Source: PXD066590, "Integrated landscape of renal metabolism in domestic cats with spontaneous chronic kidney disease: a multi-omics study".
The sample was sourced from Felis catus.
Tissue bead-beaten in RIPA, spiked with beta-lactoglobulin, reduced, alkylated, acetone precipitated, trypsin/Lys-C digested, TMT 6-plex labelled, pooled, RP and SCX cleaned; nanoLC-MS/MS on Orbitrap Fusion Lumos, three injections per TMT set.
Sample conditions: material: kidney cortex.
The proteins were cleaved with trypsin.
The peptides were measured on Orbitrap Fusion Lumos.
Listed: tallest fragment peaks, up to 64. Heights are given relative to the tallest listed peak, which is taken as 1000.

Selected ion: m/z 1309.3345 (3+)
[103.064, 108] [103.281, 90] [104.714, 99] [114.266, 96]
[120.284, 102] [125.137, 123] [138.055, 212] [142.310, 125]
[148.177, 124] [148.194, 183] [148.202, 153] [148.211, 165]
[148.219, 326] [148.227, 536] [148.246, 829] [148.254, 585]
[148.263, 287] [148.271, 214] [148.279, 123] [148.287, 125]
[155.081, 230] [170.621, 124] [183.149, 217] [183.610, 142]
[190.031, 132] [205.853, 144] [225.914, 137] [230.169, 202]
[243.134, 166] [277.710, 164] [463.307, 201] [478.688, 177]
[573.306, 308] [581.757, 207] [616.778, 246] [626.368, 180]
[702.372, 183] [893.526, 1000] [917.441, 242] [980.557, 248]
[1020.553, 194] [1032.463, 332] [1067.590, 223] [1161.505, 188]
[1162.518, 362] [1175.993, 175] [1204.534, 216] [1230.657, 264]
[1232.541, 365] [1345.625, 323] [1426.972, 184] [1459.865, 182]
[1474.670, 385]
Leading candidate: [TMT6plex]-LDDQSEDEALELEGPLITPGSGSIYSSPGLYSK[TMT6plex] - 90%
Elemental formula: C167[13C]8H275N37[15N]2O62 | Calculated monoisotopic mass: 3924.9774 Da | Matched intensity: 35% | Backbone bonds with an ion: 13 of 32 | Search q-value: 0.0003 | Protein: PH domain-containing protein (FERMT2, A0ABI7WSM4) | Protein positions: 155-187 | Taxon: Felis catus | Order not fixed by the main ion series: L1-D3, Q4-E6, L12-I24, P28-L30, S32-K33
Assigned peaks: 230.169 is tag ion, 463.307 is y2, 573.306 is b3, 626.368 is y3, 893.526 is y6, 917.441 is b6, 980.557 is y7, 1032.463 is b7, 1067.590 is y8, 1161.505 is b8, 1230.657 is y9, 1232.541 is b9, 1345.625 is b10, 1474.670 is b11